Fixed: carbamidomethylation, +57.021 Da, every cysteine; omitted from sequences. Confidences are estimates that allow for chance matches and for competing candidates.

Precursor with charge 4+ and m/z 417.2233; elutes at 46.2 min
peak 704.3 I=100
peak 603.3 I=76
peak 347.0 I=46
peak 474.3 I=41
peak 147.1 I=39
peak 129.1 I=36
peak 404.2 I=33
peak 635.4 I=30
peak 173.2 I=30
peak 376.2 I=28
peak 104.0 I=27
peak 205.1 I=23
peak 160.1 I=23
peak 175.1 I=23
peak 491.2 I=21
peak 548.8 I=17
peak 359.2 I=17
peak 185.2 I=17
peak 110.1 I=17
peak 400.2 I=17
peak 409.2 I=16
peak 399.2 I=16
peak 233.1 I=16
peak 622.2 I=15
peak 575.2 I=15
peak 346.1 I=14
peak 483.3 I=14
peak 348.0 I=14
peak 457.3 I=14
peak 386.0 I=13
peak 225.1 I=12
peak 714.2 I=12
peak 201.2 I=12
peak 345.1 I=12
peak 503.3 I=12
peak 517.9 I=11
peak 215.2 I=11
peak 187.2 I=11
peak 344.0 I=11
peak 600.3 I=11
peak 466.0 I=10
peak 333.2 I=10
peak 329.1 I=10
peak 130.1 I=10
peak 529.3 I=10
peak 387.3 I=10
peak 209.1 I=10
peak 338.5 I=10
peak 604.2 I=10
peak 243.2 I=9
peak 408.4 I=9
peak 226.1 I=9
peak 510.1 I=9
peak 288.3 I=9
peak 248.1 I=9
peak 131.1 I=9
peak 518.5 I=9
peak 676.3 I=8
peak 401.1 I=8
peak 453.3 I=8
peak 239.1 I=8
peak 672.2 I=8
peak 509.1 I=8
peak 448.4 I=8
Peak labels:
- y1 +K, 147.1
- y2 +T, 248.1
- y4 +GA, 376.2
- y5 +N(+0.98), 491.2
- y9²⁺, 483.3
- y10²⁺ +M, 548.8
- y11³⁺ +I, 404.2
- b2 +NK, 243.2
- b4 +LT, 457.3
- y1-H2O, 129.1
- b2-H2O, 225.1
- a2, 215.2
- imm M, 104.0
- imm H, 110.1
Peptide: NKLTIMHSHIN(+0.98)GATK
Probability correct: 0.98
Close rivals: none found
Precursor mass error: -1.6 ppm
Bond coverage: 8 of 14
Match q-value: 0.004
Protein match: E3 ubiquitin/ISG15 ligase TRIM25 (Trim25, Q61510)
Residues the ladder does not order: N1-K2, L3-T4, H7-I10, G12-A13

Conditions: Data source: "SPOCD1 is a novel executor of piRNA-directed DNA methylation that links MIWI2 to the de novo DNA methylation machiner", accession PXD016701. The sample is from Mus musculus. The sample: material: foetal testis; time: embryonic day 16.5; genotype: Spocd1 HA-tagged (Spocd1HA/+); treatment: benzonase; extract: anti-HA immunoprecipitation. Cleaved with trypsin. Data were collected with HCD fragmentation on Orbitrap Fusion Lumos. Fragment tolerance: 0.5 m/z.